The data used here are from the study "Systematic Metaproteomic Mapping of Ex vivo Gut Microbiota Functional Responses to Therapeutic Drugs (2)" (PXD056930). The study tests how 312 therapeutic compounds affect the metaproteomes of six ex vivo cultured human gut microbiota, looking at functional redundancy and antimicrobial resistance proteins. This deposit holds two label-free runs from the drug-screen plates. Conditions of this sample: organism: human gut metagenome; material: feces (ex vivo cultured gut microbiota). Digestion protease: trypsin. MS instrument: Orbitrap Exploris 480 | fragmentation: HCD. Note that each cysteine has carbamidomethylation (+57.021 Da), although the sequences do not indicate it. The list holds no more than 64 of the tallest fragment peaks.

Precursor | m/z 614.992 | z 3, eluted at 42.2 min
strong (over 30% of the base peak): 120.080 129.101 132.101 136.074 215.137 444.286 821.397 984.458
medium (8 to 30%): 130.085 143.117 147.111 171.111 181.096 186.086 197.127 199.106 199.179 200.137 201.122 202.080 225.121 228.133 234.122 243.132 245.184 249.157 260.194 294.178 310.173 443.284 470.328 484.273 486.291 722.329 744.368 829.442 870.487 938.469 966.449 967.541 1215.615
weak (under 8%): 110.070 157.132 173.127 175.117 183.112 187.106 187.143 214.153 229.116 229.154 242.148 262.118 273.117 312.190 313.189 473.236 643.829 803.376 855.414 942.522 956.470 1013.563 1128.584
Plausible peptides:
#1 ELISNASDAIDKLYYK: 0.99
Formula: C83H131N19O28; Calculated monoisotopic mass: 1841.9411 Da; Explained intensity: 34%; Precursor neutral mass: 1841.954 Da; Order not shown by the fragments: E1-L2, S4-N5, D11-L13
Explained peaks: y1 (147.11) | y2 (310.17) | y3 (473.24) | y6 (829.44) | y7 (942.52) | y8 (1013.56) | y9 (1128.58) | y10 (1215.62) | y11 2+ (643.83) | y13 2+ (744.37) | b2 (243.13) | y1-H2O (129.10) | y1-NH3 (130.09) | b2-H2O (225.12) | a2 (215.14) | internal SNA (273.12) | immonium Y (136.07)